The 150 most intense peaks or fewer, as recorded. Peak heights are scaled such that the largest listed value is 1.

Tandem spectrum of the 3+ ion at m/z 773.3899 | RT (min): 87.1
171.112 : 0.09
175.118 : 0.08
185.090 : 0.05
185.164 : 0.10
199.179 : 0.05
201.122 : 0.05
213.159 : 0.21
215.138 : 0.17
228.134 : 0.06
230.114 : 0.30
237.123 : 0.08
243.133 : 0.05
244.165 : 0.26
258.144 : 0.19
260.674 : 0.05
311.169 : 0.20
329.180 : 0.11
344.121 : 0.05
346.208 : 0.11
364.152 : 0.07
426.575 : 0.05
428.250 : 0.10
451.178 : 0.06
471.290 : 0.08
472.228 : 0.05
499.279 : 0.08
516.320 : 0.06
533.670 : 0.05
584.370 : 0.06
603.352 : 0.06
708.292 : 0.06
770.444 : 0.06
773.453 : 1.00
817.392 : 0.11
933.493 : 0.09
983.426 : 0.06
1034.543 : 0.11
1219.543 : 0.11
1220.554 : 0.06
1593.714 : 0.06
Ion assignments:
y2	244.165
y4	471.290
y5	584.370
y7	770.444
y8	933.493
y9	1034.543
b2	243.133
b4	472.228
a2	215.138
internal-DNN	344.121
internal-TYAD	451.178
Candidates, best first:
- EITQIQDNNDITYADLNLPK: 0.90
Modified residues: none | Formula: C100H160N26O37 | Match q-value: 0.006 | Protein: Ig-like domain-containing protein (SIRPA, A0ABI8ALJ4) | Residues the ladder does not order: E1-I2, T3-Q4, I5-I11, A14-D15, N17-L18, P19-K20

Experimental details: The material is from Felis catus. The sample: material: brain tissue; health: healthy. The digesting enzyme was trypsin. Fragment spectra were generated by HCD and measured on Q Exactive HF.